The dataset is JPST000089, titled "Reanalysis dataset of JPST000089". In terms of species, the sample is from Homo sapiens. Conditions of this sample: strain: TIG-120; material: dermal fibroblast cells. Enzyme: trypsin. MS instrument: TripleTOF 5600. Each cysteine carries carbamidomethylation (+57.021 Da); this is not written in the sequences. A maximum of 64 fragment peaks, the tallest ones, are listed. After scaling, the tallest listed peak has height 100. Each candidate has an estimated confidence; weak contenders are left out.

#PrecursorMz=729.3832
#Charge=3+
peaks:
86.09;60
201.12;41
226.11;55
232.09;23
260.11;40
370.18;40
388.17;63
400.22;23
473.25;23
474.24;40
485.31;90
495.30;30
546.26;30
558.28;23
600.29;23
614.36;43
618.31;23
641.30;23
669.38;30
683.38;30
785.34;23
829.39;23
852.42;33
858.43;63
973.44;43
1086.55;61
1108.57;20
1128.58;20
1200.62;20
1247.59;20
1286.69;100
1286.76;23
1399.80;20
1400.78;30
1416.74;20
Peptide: [Acetyl]-MITSAAGIISLLDEDEPQLK
Est. probability: 90%
Could also be: none
Precursor mass error: +4.1 ppm | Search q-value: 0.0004 | Species: Homo sapiens | Stretches of unproven order: M1-A5, A6-L11, E14-D15, P17-K20
Peak labels: 485.31: y4 | 614.36: y5 | 858.43: y7 | 973.44: y8 | 1086.55: y9 | 546.26: b5 | 370.18: b3-H2O